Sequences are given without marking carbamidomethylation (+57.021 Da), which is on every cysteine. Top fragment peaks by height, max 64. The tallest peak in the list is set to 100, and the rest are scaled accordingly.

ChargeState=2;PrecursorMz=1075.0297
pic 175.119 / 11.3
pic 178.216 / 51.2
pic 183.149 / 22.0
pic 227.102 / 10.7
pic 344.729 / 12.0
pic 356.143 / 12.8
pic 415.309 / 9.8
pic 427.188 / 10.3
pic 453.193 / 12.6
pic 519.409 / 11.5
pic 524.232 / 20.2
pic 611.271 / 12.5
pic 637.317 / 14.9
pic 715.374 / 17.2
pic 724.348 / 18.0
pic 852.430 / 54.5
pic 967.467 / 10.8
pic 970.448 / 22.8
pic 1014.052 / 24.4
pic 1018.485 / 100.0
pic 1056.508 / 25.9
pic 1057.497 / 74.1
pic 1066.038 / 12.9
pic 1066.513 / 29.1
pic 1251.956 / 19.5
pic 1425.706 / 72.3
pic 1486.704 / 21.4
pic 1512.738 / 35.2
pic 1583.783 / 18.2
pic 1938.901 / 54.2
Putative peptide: LPPEEASPYVVDHGESGPLR
Conf.: 0.99
Modifications: none; Explained intensity: 64%; Bond coverage: 10 of 19; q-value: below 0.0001; From protein: Protein transport protein Sec24C (SEC24C, P53992); Order taken from the database: P3-E5, P8-V10, G14-L19
Matched peaks:
y1 +R	175.119
y7	715.374
y8 +H	852.430
y9 +D	967.467
y10 +V	1066.513
y13 +PYV	1425.706
y14 +S	1512.738
y15 +A	1583.783
y18 +PEE	1938.901
y19 2+ +P	1018.485
b6	637.317
b7 +S	724.348
a2	183.149
precursor-H2O 2+	1066.038
internal PE	227.102
internal PEE	356.143
internal PPEE	453.193
internal PPEEA	524.232

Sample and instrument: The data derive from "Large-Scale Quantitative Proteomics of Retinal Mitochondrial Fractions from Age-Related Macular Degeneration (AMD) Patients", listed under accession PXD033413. The sample was taken from Homo sapiens. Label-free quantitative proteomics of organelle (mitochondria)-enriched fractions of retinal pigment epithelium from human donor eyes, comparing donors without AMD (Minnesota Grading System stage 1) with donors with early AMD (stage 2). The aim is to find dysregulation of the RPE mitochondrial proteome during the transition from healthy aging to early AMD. Experimental condition: material: retinal pigment epithelium, organelle-enriched fraction; clinical group: early AMD (Minnesota Grading System stage 2). Cleaved with trypsin. MS instrument: Orbitrap Fusion Lumos.